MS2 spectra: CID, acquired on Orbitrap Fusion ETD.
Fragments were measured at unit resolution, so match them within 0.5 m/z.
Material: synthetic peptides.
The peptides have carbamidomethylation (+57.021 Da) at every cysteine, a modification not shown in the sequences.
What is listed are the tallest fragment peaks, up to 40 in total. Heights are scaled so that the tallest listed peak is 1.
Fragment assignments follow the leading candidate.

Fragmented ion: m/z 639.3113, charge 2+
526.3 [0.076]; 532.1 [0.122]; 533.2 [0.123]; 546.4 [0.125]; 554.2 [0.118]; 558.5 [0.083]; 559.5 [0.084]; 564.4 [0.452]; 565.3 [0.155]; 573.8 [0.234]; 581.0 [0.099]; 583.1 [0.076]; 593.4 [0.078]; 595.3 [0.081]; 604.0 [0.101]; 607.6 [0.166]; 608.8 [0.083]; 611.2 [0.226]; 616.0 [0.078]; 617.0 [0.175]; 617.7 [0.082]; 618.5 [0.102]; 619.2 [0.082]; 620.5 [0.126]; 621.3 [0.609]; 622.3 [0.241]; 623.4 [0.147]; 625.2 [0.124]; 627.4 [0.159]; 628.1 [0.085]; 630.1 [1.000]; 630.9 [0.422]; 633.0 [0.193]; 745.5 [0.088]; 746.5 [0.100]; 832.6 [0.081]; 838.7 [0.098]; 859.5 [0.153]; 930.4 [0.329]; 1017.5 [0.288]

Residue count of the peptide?
A total of 12 residues.

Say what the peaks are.
533.2 [b_5] | 573.8 [y_11^2+ or b_11^2+] | 630.1 [parent-18^2+] | 745.5 [y_7] | 746.5 [b_7] | 832.6 [y_8] | 859.5 [b_8] | 930.4 [b_9] | 1017.5 [y_10 or b_10]

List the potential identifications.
{"MEANSGRLASEL": 0.99}

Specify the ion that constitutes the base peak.
m/z 630.1 is identified as parent-18^2+, representing the whole peptide after loss of water.

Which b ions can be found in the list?
b5, b7, b8 and b9.

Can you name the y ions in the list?
y7 and y8.

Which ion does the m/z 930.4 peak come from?
m/z 930.4, ion b_9, the first 9 residues (MEANSGRLA), charge 1+.